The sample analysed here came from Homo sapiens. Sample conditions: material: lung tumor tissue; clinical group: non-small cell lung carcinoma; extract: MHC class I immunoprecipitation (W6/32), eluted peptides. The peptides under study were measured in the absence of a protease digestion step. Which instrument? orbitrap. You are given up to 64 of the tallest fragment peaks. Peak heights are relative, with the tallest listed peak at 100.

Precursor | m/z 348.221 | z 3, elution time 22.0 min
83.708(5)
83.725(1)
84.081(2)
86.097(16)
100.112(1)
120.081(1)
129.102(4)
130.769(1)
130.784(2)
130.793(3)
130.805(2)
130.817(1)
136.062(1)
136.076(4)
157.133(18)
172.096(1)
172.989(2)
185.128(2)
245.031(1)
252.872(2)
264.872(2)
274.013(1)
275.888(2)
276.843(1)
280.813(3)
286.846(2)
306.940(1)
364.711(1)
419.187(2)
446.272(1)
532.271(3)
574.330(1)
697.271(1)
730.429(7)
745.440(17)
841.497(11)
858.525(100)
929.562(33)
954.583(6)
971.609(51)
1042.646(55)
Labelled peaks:
ion	m/z
y4	446.27
y5	574.33
y6	730.43
y7	858.53
y7+++	286.85
y8	971.61
b2	185.13
y7-NH3	841.50
y8-NH3	954.58
a2	157.13
precursor	1042.65
imm(K-NH3)	84.08
imm(L/I)	86.10
Potential peptides:
#1 ALKRQGRTL | 0.99
Molecular formula: C44H83N17O12
Explained intensity: 73%
Bonds covered: 5 of 8
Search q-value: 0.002
Precursor neutral mass: 1041.641 Da